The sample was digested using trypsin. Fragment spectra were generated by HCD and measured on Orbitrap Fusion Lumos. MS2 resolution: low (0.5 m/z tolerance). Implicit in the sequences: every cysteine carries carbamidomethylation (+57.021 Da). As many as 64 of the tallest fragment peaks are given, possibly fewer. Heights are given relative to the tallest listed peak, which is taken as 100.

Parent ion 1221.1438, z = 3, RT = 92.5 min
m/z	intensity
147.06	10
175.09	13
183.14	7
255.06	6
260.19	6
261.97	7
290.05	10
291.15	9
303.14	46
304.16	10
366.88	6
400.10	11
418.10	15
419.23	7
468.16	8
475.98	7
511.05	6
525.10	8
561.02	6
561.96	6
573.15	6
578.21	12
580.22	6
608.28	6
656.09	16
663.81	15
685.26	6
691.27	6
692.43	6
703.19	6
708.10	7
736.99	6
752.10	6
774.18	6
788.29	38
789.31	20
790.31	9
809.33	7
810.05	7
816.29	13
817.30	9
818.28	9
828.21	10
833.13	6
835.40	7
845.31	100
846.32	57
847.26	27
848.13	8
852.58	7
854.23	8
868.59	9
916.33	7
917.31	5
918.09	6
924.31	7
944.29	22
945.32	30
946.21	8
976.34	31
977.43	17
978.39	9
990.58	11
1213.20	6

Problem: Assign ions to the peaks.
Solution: 175.09: y1+ +R, 303.14: y2+ +Q, 418.10: y3+ +D, 578.21: y4+ +C, 290.05: y4++, 691.27: y5+ +L, 788.29: y6+ +P, 845.31: y7+ +G, 976.34: y8+ +M, 468.16: b4+, 525.10: b5+ +G, 656.09: b6+ +M, 816.29: b7+ +C, 944.29: b8+ +Q, 608.28: b11++ +PSS, 818.28: b15++, 868.59: b16++ +T, 400.10: y3-H2O+, 828.21: y7-NH3+, 916.33: a8+, 789.31: y6+ isotope, 817.30: b7+ isotope, 846.32: y7+ isotope, 977.43: y8+ isotope

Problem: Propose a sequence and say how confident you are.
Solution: VCAHGMCQPSSQSGFTCECEEGWMGPLCDQR
Estimated probability: 0.99

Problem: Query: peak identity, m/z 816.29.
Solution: For m/z 816.29, the assignment is b7+: the first 7 residues (VCAHGMC), charge 1+.